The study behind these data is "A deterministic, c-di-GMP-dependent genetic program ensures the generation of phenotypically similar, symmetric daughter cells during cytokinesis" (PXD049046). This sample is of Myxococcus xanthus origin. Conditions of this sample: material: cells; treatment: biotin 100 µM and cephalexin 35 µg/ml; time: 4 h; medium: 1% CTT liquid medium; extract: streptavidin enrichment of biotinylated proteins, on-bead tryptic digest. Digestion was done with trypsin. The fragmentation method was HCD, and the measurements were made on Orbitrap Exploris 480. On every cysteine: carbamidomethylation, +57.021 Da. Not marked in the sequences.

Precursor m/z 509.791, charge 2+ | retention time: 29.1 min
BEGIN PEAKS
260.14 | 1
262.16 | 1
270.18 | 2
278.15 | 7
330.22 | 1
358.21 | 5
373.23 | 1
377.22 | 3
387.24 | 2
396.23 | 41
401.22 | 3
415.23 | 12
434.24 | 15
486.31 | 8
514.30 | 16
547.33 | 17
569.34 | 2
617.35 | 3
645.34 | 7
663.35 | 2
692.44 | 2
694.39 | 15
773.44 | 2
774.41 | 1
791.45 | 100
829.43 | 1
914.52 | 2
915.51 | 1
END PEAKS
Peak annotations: 278.15 (y2 +MK); 377.22 (y3 +V); 434.24 (y4 +G); 547.33 (y5 +I); 694.39 (y6 +F); 791.45 (y7 +P); 396.23 (y7^2+); 260.14 (y2-H2O); 270.18 (internal IGV); 358.21 (internal IPF); 401.22 (internal IGVM); 415.23 (internal PFIG); 514.30 (internal PFIGV); 645.34 (internal PFIGVM)
Proposed sequence: NIPFIGVMK (99%)
PTMs: none
Elemental formula: C48H79N11O11S
Share of listed intensity explained: 89%
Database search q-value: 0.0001
Measured neutral mass: 1017.567 Da
Order not fixed by the main ion series: N1-I2, M8-K9